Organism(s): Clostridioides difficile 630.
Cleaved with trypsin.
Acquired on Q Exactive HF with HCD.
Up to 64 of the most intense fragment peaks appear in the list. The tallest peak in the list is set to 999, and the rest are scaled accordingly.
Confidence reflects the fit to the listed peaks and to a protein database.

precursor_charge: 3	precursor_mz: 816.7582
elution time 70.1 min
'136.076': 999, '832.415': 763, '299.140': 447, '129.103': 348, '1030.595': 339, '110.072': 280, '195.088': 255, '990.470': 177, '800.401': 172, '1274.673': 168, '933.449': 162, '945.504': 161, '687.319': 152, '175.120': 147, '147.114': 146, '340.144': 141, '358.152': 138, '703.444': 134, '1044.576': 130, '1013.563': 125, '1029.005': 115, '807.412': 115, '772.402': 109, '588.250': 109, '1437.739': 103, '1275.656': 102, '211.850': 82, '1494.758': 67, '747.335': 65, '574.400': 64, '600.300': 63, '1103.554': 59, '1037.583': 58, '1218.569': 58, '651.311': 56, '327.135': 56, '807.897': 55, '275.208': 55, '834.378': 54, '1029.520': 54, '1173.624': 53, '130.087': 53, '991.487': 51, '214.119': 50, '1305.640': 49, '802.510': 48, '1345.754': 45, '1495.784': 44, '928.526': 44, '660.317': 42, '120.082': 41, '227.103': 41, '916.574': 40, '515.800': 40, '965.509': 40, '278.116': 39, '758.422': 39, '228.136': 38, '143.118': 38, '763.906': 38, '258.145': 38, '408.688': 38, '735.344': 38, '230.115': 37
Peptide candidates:
1. KENEVM[Oxidation]SVGLDTVNNVESLVKK: 99%
Modifications: oxidation on M6 | Formula: C103H178N28O38S | Monoisotopic mass: 2447.2578 Da | Error: -2.0 ppm | Backbone bonds with an ion: 15 of 21 | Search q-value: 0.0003
Assigned peaks: y1-H2O at 129.103 | y1-NH3 at 130.087 | y1 at 147.114 | b2 at 258.145 | y2 at 275.208 | b7-H2O^2 at 408.688 | y9^2 at 515.800 | y5 at 574.400 | b5 at 600.300 | b12-H2O^2 at 651.311 | b12^2 at 660.317 | y6 at 703.444 | b6 at 747.335 | y14^2 at 758.422 | y7 at 802.510 | b7 at 834.378 | b8 at 933.449 | y18-H2O^2 at 965.509 | b9 at 990.470 | y9-NH3 at 1013.563 | b19-H2O^2 at 1029.005 | y9 at 1030.595 | b10 at 1103.554 | b11 at 1218.569 | y12 at 1345.754